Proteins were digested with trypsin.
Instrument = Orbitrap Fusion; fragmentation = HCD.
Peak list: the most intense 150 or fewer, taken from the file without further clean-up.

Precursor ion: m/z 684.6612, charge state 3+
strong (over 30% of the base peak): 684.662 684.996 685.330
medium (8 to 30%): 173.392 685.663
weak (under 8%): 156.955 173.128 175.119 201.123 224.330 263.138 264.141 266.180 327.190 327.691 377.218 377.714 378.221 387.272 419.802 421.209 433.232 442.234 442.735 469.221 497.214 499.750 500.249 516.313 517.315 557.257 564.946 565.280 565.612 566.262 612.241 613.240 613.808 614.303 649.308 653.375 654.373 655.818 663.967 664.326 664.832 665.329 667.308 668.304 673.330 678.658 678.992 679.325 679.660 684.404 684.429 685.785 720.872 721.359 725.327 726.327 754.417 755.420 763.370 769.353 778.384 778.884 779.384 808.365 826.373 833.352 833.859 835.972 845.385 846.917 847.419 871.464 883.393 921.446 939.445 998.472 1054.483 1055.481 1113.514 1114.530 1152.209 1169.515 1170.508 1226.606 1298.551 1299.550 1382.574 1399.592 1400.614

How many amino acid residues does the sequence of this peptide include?
Number of residues: 17.

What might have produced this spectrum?
  [Gln->pyro-Glu]-QTFHDLTLDDETHEVLR, secure

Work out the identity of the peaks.
precursor^3 isotope = 684.996, precursor^3 = 684.662, precursor^3 2nd isotope = 685.330, precursor^3 3rd isotope = 685.663, precursor-H2O^3 isotope = 678.992, precursor-H2O^3 = 678.658, y13^2 isotope = 778.884, y5 = 653.375, y13^2 = 778.384, y14^3 isotope = 565.280, b5 = 612.241, y8^2 = 499.750, b10 = 1169.515, precursor-H2O^3 2nd isotope = 679.325, y4 = 516.313, y11^2 = 664.326, y14^3 = 564.946, b6 = 725.327, b9 = 1054.483, y6^2 = 377.714, b7-H2O = 808.365, y6 = 754.417, y5^2 = 327.190, y12^2 = 720.872, y11^2 isotope = 664.832, b11 = 1298.551, b4 = 497.214, y9 = 1113.514, b8 = 939.445, b7 = 826.373, b11 isotope = 1299.550, a4 = 469.221, y7-H2O^2 = 433.232, b14^2 isotope = 833.859, y8^2 isotope = 500.249, y1 = 175.119, precursor-H2O^3 3rd isotope = 679.660, b10 isotope = 1170.508, y3 = 387.272, y14^3 2nd isotope = 565.612, y9^2 = 557.257, b9 isotope = 1055.481, y7^2 = 442.234, y13^2 2nd isotope = 779.384, b14^2 = 833.352, y10 = 1226.606, y14^2 isotope = 847.419, y5 isotope = 654.373, y10^2 = 613.808, y4 isotope = 517.315, y6 isotope = 755.420, y11^2 2nd isotope = 665.329, y8 = 998.472, b6 isotope = 726.327, b12 = 1399.592, b8-H2O = 921.446, y5^2 isotope = 327.691, b12-NH3 = 1382.574, y14^2 = 846.917, y11-NH3^2 = 655.818, y7^2 isotope = 442.735, b5 isotope = 613.240